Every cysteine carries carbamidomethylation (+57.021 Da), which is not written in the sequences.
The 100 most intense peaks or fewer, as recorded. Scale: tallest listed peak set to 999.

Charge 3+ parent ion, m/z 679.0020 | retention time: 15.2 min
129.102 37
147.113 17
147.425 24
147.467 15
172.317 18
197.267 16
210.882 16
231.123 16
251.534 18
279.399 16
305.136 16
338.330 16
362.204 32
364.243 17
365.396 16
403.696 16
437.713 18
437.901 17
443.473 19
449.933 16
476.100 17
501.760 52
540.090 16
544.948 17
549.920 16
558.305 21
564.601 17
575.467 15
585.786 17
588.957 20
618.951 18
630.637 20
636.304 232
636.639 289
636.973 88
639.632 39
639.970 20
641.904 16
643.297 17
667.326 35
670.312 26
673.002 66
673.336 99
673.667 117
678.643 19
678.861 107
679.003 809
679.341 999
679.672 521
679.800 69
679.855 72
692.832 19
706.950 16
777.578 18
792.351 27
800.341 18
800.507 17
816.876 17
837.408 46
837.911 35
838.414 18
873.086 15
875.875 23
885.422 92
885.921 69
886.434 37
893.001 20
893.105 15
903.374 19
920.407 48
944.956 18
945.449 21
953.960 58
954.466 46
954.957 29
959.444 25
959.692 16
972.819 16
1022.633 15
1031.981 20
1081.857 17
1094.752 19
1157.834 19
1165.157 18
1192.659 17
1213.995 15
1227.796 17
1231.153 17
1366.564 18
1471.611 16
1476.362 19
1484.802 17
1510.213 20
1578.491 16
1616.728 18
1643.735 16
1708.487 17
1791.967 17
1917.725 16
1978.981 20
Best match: KHGNLTVDHIQNNSDSGAK
Estimated probability: 99%
Other contenders: none in contention
Elemental formula: C83H135N29O31
Mass error: -1.8 ppm
Share of listed intensity explained: 72%
Bond coverage: 10 of 18
Neutral mass: 2033.984 Da
Residues the ladder does not order: G3-T6, N12-D15, S16-A18
Annotation:
ion	m/z
y1	147.113
y4	362.204
y8	792.351
y9	920.407
y11 2+	585.786
y12 2+	643.297
y13 2+	692.832
y17 2+	885.422
y18 2+	953.960
y18 3+	636.304
b9 2+	501.760
b10 2+	558.305
b15 2+	837.408
b18 2+	944.956
y1-H2O	129.102
y9-NH3	903.374
p-H2O 3+	673.002
p-NH3 3+	673.336
p 3+	679.003
y18 3+ M+1	636.639
y18 3+ M+2	636.973
p-NH3 3+ M+1	673.667
p 3+ M+1	679.341
p 3+ M+2	679.672
b15 2+ M+1	837.911
b15 2+ M+2	838.414
y17 2+ M+1	885.921
y18 2+ M+1	954.466

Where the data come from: Experimental condition: run type: standard. Fragmentation technique: HCD. No biological sample was used; the peptides were synthesised.